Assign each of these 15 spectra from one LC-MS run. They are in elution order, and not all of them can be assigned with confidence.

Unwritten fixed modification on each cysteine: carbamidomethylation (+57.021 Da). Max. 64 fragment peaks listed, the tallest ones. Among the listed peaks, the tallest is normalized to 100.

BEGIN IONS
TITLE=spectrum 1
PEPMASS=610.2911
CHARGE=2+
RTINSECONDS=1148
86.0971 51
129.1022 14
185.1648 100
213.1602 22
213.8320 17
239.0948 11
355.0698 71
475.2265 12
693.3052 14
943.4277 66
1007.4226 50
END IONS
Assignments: 86.10 [imm(L/I)]; 185.16 [a2]; 213.16 [b2]; 475.23 [y4]; 693.31 [y6]; 943.43 [y10-CH4SO]; 1007.42 [y10]
Best match: LVGGEAAM[Oxidation]DNAR 0.90
Modifications: oxidation on M8
Monoisotopic mass: 1218.5663 Da

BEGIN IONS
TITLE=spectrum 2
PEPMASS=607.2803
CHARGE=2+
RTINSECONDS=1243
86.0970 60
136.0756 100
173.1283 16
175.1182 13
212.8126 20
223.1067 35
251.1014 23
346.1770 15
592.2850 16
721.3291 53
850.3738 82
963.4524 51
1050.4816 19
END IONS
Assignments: 86.10 [imm(L/I)]; 136.08 [imm(Y)]; 175.12 [y1]; 223.11 [a2]; 251.10 [b2]; 346.18 [b3-H2O]; 592.29 [y4]; 721.33 [y5]; 850.37 [y6]; 963.45 [y7]; 1050.48 [y8]
Best match: YSIEECKER 0.99
Modifications: only the fixed ones
Monoisotopic mass: 1212.5445 Da

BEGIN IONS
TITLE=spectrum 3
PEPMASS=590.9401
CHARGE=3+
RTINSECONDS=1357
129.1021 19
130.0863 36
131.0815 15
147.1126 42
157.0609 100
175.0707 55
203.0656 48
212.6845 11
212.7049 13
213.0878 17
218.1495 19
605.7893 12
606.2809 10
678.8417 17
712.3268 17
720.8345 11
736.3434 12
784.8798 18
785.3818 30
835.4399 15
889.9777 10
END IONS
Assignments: 129.10 [y1-H2O]; 130.09 [y1-NH3]; 147.11 [y1]; 175.07 [a2]; 203.07 [b2]; 213.09 [int(DP)]; 678.84 [y11^2+]; 736.34 [y12^2+]; 784.88 [y13^2+]; 785.38 [y13^2+ isotope]
Best match: SDPDARPCPERDLDK 0.90
Modifications: only the fixed ones
Monoisotopic mass: 1769.8003 Da

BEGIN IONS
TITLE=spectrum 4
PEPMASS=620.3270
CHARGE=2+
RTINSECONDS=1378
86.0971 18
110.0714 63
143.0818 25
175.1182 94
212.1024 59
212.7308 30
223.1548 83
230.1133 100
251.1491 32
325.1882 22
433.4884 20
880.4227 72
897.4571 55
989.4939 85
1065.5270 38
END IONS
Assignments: 86.10 [imm(L/I)]; 143.08 [b2]; 175.12 [y1]; 212.10 [b3-H2O]; 230.11 [b3]; 325.19 [b4-H2O]; 880.42 [y8-NH3]; 897.46 [y8]; 1065.53 [b11]
Best match: AASLPAGPERDR 0.90
Modifications: none
Monoisotopic mass: 1238.6367 Da

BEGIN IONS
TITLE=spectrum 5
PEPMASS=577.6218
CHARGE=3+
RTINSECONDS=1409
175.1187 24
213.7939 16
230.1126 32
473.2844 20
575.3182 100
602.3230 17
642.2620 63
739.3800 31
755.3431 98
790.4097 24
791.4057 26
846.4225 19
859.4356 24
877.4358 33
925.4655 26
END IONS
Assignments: 230.11 [int(AGT)]; 575.32 [y6]; 642.26 [b7]; 755.34 [b8]; 790.41 [y9]; 859.44 [y10-H2O]; 877.44 [y10]
Best match: TM[Oxidation]GHAGAIVSGSAGTAQAK 0.90
Modifications: oxidation on M2
Monoisotopic mass: 1729.8417 Da

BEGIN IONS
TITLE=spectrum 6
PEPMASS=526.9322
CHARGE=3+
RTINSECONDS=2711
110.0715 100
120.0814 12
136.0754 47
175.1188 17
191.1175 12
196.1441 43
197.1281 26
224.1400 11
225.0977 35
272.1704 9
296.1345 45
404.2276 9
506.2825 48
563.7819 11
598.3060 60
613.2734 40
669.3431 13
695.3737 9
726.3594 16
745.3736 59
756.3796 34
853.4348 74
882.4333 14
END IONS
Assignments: 110.07 [imm(H)]; 136.08 [imm(Y)]; 175.12 [y1]; 225.10 [b2]; 272.17 [y2]; 296.13 [b3]; 506.28 [y4]; 613.27 [b6]; 669.34 [y5]; 726.36 [b7]; 756.38 [y6]; 853.43 [y7]
Best match: SHAPYGIPSYPHPR 0.99
Modifications: none
Monoisotopic mass: 1577.7739 Da

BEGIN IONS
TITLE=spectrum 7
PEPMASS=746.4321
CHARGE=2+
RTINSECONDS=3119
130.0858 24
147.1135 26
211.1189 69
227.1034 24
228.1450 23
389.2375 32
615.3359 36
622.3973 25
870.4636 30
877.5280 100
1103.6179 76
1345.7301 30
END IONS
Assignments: 130.09 [y1-NH3]; 147.11 [y1]; 211.12 [b2-NH3]; 227.10 [int(PE)]; 228.15 [b2]; 389.24 [y3]; 615.34 [y5]; 622.40 [b6]; 870.46 [y8]; 877.53 [b9]; 1103.62 [b11]; 1345.73 [b13]
Best match: ARPVVVPSAPELEK 0.90
Modifications: none
Monoisotopic mass: 1490.8457 Da

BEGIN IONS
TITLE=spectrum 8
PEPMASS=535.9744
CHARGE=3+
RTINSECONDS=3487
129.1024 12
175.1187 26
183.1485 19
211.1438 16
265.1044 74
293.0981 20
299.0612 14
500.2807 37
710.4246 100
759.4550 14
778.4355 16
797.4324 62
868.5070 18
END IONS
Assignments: 175.12 [y1]; 183.15 [int(PI-CO)]; 211.14 [int(PI)]; 500.28 [y4]; 710.42 [y6]; 797.43 [b8]
Best match: TRPNAVTGVPIIPDR 0.90
Modifications: none
Monoisotopic mass: 1604.8998 Da

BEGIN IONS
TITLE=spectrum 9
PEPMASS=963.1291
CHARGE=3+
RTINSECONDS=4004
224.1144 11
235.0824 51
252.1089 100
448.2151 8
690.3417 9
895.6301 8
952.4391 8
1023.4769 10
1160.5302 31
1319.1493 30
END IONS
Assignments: 224.11 [a2]; 235.08 [b2-NH3]; 252.11 [b2]; 448.22 [y4]; 690.34 [y6]; 952.44 [y8]; 1023.48 [y9]; 1160.53 [y10]
Best match: NHPNAGETVTLAASAGHVHAFDIESGER 0.60 or something else 0.40

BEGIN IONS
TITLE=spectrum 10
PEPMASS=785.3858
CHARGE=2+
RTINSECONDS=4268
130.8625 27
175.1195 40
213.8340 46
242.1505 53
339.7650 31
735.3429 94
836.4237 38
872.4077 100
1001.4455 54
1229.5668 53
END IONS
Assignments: 175.12 [y1]; 242.15 [b3]; 735.34 [y7]; 872.41 [y8]; 1001.45 [y9]; 1229.57 [y11]
Best match: AGIVDLEHGVMASDR 0.90
Modifications: none
Monoisotopic mass: 1568.7617 Da

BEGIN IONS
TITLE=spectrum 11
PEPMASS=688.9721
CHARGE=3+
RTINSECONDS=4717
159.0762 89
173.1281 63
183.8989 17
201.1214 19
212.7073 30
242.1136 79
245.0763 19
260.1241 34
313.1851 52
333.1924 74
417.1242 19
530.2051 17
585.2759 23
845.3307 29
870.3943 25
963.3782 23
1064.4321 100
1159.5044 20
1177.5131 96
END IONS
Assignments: 159.08 [b2]; 173.13 [int(TV-CO)]; 201.12 [int(TV)]; 242.11 [b3-H2O]; 245.08 [int(DE)]; 260.12 [b3]; 333.19 [y2]; 417.12 [int(DEDG)]; 585.28 [y4]; 963.38 [y7]; 1064.43 [y8]; 1159.50 [y9-H2O]; 1177.51 [y9]
Best match: TGTVDEDGILTCSMHDWK 0.90
Modifications: only the fixed ones
Monoisotopic mass: 2063.8928 Da

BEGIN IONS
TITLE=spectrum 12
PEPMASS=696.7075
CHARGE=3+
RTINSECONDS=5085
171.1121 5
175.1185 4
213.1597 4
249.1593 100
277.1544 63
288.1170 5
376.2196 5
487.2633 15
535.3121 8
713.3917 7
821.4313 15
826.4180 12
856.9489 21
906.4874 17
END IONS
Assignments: 171.11 [int(VA)]; 175.12 [y1]; 213.16 [int(LV)]; 249.16 [a2]; 277.15 [b2]; 288.12 [int(ATD)]; 376.22 [b3]; 487.26 [y4]; 535.31 [y9^2+]; 713.39 [y13^2+]; 821.43 [y15^2+]; 826.42 [y7-NH3]; 856.95 [y16^2+]; 906.49 [y17^2+]
Best match: YLVATDAGIDLIAERPNTR 0.90
Modifications: none
Monoisotopic mass: 2087.1011 Da

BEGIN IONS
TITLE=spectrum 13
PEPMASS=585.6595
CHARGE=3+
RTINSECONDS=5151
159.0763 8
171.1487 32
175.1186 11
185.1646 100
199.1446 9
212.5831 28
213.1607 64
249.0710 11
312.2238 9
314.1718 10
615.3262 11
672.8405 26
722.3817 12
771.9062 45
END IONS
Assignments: 171.15 [int(VV-CO)]; 175.12 [y1]; 185.16 [a2]; 199.14 [int(VV)]; 213.16 [b2]; 312.22 [b3]; 314.17 [int(VVD)]; 615.33 [y10^2+]; 672.84 [y11^2+]; 722.38 [y12^2+]; 771.91 [y13^2+]
Best match: LVVVDLEIEDDRIAR 0.90
Modifications: none
Monoisotopic mass: 1753.9574 Da

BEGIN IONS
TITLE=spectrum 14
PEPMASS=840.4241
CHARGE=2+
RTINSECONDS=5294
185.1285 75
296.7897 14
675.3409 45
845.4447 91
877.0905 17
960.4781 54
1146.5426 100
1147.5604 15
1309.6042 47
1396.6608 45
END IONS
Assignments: 185.13 [b2]; 675.34 [y6]; 845.44 [y8]; 960.48 [y9]; 1146.54 [y10]; 1309.60 [y11]; 1396.66 [y12]
Best match: IAVSYWDGLGNETVR 0.99
Modifications: none
Monoisotopic mass: 1678.8315 Da

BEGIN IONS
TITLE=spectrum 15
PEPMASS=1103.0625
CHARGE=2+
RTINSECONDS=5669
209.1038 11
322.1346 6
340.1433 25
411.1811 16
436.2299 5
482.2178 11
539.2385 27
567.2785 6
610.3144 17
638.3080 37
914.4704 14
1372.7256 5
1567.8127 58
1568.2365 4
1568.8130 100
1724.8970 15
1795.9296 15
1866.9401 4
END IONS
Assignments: 209.10 [int(HA)]; 322.13 [b3-H2O]; 340.14 [b3]; 411.18 [b4]; 482.22 [b5]; 539.24 [b6]; 610.31 [a7]; 638.31 [b7]; 914.47 [y8]; 1567.81 [y15]; 1568.81 [y15 isotope]
Best match: AMHAAGVPVLAGTDAYIGSFTR 0.90
Modifications: none
Monoisotopic mass: 2204.1048 Da

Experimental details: The origin of the sample is Microbacterium sp. Sample conditions: strain: Viu2A. Proteins were digested with trypsin. Measured on Q Exactive HF.